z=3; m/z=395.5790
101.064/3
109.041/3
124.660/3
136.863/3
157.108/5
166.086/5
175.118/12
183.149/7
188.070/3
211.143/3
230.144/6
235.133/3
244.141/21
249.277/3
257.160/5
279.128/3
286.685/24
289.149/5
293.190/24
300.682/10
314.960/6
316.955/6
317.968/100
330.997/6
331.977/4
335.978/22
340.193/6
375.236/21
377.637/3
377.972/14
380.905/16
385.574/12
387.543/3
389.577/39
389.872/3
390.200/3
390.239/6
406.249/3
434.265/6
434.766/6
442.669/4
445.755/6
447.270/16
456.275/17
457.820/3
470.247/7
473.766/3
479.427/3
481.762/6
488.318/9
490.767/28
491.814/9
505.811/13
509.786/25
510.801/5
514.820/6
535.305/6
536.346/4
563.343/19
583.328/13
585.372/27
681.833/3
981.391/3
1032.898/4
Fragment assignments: 157.108 [b_2^2]; 175.118 [y_1]; 235.133 [b_4-H2O^2]; 244.141 [b_4^2]; 257.160 [y_2-NH3]; 293.190 [y_5^2]; 300.682 [b_5^2]; 375.236 [y_3]; 389.577 [prec-H2O^3]; 447.270 [b_8-H2O^2]; 456.275 [b_8^2]; 470.247 [b_4-NH3]; 488.318 [y_4]; 505.811 [b_9^2]; 514.820 [y_9^2]; 583.328 [b_5-NH3]; 585.372 [y_5]
Best hit: RRSSIPITVR, probability 99%
Modified residues: none; Explained intensity: 37%; Cleavages seen: 8 of 9; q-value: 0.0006; Source protein: DNA replication licensing factor MCM5 (MCM5, P33992); Protein positions: 602-611; Taxon: Homo sapiens; Residues whose order the peaks leave open: none

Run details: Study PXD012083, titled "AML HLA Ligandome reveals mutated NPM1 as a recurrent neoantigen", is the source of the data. The sample originates from Homo sapiens. Experimental condition: material: peripheral blood mononuclear cells; clinical group: acute myeloid leukemia; extract: HLA-bound peptides (immunoprecipitation). Proteolytic digestion was not part of the sample preparation. Fragmentation = CID.